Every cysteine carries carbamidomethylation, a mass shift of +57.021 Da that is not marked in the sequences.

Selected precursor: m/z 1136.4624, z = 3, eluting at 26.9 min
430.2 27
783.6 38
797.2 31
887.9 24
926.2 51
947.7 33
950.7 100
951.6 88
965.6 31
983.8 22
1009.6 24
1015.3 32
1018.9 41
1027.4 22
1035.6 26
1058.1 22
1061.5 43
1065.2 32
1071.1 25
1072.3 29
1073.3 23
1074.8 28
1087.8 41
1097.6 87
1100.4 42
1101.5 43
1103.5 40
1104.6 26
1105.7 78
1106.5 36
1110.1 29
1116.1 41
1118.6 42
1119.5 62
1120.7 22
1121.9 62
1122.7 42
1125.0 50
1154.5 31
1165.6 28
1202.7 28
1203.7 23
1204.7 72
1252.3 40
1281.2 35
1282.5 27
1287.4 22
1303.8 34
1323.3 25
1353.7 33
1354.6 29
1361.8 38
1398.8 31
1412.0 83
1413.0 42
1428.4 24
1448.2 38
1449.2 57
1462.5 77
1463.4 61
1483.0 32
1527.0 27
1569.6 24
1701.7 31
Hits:
- VSCHTTCYRPACVISTCPR[Deamidated]PVCCASSCC	25%
- VSCHTTCYRPACVISTCPRPVCCASSCC with an M+1 precursor	5%
Marked peaks for the leading candidate: 887.9 b15-H2O++ | 947.7 b16++ | 1009.6 b8+ | 1027.4 b17++ | 1074.8 y26+++ | 1100.4 y9+ | 1103.5 y27+++ | 1121.9 y19++ | 1154.5 b19++ | 1165.6 b9+ | 1361.8 y22++ | 1412.0 y23++ | 1448.2 b24++ | 1462.5 y24++

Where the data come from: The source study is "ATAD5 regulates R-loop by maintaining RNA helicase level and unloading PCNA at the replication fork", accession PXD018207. The biological source of the sample is Homo sapiens. The study asks how ATAD5, a PCNA unloader, limits R-loops at transcription-replication conflicts. Strep-tagged ATAD5 was pulled down from nuclear extracts of transfected HEK293T cells and compared with mock pull-downs to identify interacting proteins such as RNA helicases. Experimental condition: strain: HEK293T; material: nuclear extract; extract: Strep-Tactin pull-down. The peptides come from proteins digested with trypsin. Precursors were fragmented using CID; instrument: Orbitrap Fusion Lumos. Fragments were measured at unit resolution, so match them within 0.5 m/z.